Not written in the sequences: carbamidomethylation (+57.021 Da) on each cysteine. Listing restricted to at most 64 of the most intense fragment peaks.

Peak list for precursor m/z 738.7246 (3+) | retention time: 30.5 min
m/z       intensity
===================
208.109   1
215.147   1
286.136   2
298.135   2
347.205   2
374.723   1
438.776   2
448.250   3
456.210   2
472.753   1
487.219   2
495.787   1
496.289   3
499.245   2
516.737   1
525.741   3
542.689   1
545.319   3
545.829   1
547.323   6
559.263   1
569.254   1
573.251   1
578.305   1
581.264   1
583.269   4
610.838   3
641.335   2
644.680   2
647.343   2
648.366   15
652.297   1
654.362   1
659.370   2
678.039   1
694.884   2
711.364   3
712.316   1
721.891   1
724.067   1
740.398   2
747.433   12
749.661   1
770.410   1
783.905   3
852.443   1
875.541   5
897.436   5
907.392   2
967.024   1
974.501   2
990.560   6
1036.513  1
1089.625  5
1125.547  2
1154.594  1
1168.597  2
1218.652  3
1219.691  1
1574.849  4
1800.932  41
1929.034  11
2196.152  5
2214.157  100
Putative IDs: {"DAVKPEADAVEVDKVTVTATR": 0.99}
Modified residues: none; Chemical formula: C94H160N26O35; Mass error: -0.9 ppm; Intensity explained: 78%; Backbone bonds with an ion: 16 of 20; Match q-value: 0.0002; Protein match: TonB-dependent outer membrane channel HutA (hutA, A0A0H3CA06); Taxon: Caulobacter vibrioides; Peptide ends: one end was not made by the enzyme
Fragment annotation: 2214.157 prec | 1800.932 y17 | 648.366 y6 | 747.433 y7 | 1929.034 y18 | 547.323 y5 | 990.560 y9 | 875.541 y8 | 897.436 b9 | 1089.625 y10 | 1574.849 y15 | 583.269 internal PEADAV | 545.319 y10 2+ | 711.364 b7 | 448.250 y4 | 1218.652 y11 | 783.905 b15 2+ | 1125.547 b11 | 347.205 y3 | 659.370 y12 2+ | 286.136 b3 | 694.884 y13 2+ | 852.443 y16 2+ | 495.787 y9 2+

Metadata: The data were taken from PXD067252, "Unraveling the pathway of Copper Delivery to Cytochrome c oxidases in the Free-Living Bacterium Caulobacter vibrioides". Source species: Caulobacter vibrioides NA1000. Conditions of this sample: strain: NA1000; material: whole cells. Proteins were cut into peptides with trypsin. For these measurements the instrument was timsTOF Pro.